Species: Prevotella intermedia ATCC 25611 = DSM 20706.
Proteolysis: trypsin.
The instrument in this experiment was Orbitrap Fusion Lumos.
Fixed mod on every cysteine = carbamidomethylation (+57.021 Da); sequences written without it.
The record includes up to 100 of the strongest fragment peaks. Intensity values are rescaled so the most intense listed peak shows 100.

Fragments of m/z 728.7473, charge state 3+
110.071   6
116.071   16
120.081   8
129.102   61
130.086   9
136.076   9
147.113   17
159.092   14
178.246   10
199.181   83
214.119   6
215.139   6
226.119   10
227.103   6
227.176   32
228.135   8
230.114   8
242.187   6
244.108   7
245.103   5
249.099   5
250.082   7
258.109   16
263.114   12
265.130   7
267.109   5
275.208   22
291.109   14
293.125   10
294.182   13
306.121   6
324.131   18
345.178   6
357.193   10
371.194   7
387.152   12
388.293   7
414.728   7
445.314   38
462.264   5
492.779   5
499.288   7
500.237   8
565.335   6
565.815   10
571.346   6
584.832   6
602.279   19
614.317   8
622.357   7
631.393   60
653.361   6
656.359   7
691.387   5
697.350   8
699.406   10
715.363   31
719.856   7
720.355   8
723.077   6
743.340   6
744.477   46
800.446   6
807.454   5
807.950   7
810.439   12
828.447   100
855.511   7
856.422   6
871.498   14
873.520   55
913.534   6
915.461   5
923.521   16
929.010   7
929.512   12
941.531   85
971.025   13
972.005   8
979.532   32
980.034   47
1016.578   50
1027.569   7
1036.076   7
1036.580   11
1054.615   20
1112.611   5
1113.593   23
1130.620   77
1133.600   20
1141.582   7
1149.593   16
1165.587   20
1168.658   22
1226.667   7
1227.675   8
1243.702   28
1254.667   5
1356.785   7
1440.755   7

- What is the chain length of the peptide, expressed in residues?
  Residues: 19.

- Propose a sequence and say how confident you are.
  LLTDKGAEILNE(+14.02)EIWGLKK, highly likely, 90%

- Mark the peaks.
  {"147.113": "y1", "275.208": "y2", "388.293": "y3", "445.314": "y4", "631.393": "y5", "744.477": "y6", "873.520": "y7", "1016.578": "y8", "1130.620": "y9", "565.815": "y9++", "1243.702": "y10", "622.357": "y10++", "1356.785": "y11", "807.454": "y14++", "871.498": "y15++", "929.010": "y16++", "979.532": "y17++", "653.361": "y17+++", "1036.076": "y18++", "227.176": "b2", "571.346": "b5", "699.406": "b7", "828.447": "b8", "414.728": "b8++", "941.531": "b9", "1054.615": "b10", "1168.658": "b11", "584.832": "b11++", "656.359": "b12++", "1440.755": "b13", "129.102": "y1-H2O", "130.086": "y1-NH3", "855.511": "y7-H2O", "1112.611": "y9-H2O", "1113.593": "y9-NH3", "971.025": "y17-NH3++", "1027.569": "y18-NH3++", "810.439": "b8-H2O", "923.521": "b9-H2O", "462.264": "b9-H2O++", "199.181": "a2", "913.534": "a9", "723.077": "precursor-NH3+++", "215.139": "LT internal", "228.135": "LN internal", "230.114": "NE(+14.02)-CO internal", "242.187": "LK internal", "244.108": "WG internal", "258.109": "NE(+14.02) internal", "345.178": "TDK internal", "357.193": "IWG internal", "371.194": "LNE(+14.02) internal", "387.152": "NE(+14.02)E internal", "500.237": "LNE(+14.02)E internal", "159.092": "imm. W", "807.950": "y14++ iso1", "929.512": "y16++ iso1", "980.034": "y17++ iso1", "1036.580": "y18++ iso1"}